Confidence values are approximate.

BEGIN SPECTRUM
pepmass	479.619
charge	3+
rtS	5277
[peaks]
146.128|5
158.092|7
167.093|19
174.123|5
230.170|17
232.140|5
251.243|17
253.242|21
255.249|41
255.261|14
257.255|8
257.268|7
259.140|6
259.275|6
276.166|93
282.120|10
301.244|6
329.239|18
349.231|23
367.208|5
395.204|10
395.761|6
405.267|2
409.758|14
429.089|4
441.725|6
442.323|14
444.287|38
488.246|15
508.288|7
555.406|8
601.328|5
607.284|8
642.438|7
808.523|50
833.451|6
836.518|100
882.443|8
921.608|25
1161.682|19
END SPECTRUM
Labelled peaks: y1-NH3 = 158.092 | tag ion = 230.170 | y2-NH3 = 259.140 | y2 = 276.166 | int. SH[+57.0215] = 282.120 | a1 = 301.244 | b1 = 329.239 | int. ISH[+57.0215] = 395.204 | b5-H2O(2+) = 409.758 | y7(2+) = 441.725 | b2 = 442.323 | y4 = 488.246 | int. LISH[+57.0215] = 508.288 | b3 = 555.406 | y5 = 601.328 | b4 = 642.438 | a5 = 808.523 | b5 = 836.518 | y7 = 882.443 | b8 = 1161.682
Possible sequences:
#1 [+229.1629]-VLISH[+57.0215]LPDTR: strong
PTMs: a TMT 6/10/11-plex tag on the N-terminus and carbamidomethylation on H5; Species: Cyprinodon variegatus; Order taken from the database: P7-D8, T9-R10

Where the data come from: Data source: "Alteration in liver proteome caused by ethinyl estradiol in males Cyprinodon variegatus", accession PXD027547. Origin (species): Cyprinodon variegatus. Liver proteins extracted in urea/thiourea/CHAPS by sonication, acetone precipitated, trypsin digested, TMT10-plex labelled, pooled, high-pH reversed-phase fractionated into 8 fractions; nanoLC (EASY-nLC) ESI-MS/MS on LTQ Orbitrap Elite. Recorded for this sample: run type: fraction series; material: liver; sex: male; TMT mix: 5 ethinyl estradiol 100 ng/L pools and 5 solvent control (DMSO) pools; time: 7 days exposure. Digest: trypsin. Instrument for these spectra: LTQ Orbitrap Elite.